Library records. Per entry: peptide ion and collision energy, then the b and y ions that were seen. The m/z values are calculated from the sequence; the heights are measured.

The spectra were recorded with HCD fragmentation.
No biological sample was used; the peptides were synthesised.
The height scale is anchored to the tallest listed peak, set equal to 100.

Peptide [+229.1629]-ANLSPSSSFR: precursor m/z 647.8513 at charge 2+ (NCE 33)
175.119/66 "y1";
301.207/34 "b1";
322.187/11 "y2";
409.219/4 "y3";
415.250/31 "b2";
496.251/5 "y4";
528.334/34 "b3";
583.283/3 "y5";
615.366/100 "b4";
680.336/35 "y6";
767.368/26 "y7";
799.451/10 "b6";
880.452/15 "y8";
886.483/13 "b7";
973.515/20 "b8";
994.495/28 "y9";
1120.584/13 "b9"

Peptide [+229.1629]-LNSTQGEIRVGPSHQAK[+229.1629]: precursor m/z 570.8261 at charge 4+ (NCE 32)
288.189/12 "y3^2+";
356.719/18 "y4^2+";
376.276/41 "y1";
441.268/18 "y10^3+";
447.313/100 "y2";
569.311/29 "b14^3+";
575.371/53 "y3";
611.997/71 "b15^3+";
635.676/12 "b16^3+";
645.377/6 "b4";
692.891/12 "b11^2+";
754.431/18 "y12^2+";
784.933/88 "b13^2+";
853.463/59 "b14^2+";
959.500/6 "b7"

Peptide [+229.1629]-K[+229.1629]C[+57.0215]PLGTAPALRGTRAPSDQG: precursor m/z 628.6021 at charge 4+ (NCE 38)
204.098/7 "y2";
294.218/31 "b1^2+";
319.125/6 "y3";
374.233/59 "b2^2+";
422.759/12 "b3^2+";
479.301/31 "b4^2+";
503.210/13 "y5";
507.812/21 "b5^2+";
541.997/14 "b11^3+";
558.336/48 "b6^2+";
587.428/13 "b1";
593.855/100 "b7^2+";
594.687/7 "b13^3+";
642.381/7 "b8^2+";
646.721/13 "b14^3+";
670.400/12 "b15^3+";
677.899/39 "b9^2+";
698.868/7 "y14^2+";
734.442/9 "b10^2+";
749.392/9 "y15^2+";
770.104/9 "b18^3+";
777.903/34 "y16^2+";
834.445/13 "y17^2+";
882.971/35 "y18^2+";
888.417/21 "y9";
962.987/13 "y19^2+"

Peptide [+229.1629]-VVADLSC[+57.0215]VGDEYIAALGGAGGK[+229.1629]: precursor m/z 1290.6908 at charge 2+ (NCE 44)
329.239/78 "b1";
376.276/40 "y1";
428.307/42 "b2";
433.297/14 "y2";
490.319/19 "y3";
499.344/28 "b3";
561.356/8 "y4";
614.371/100 "b4";
618.377/15 "y5";
675.399/22 "y6";
727.455/20 "b5";
788.483/13 "y7";
814.487/15 "b6";
859.520/14 "y8";
930.557/15 "y9";
974.518/13 "b7"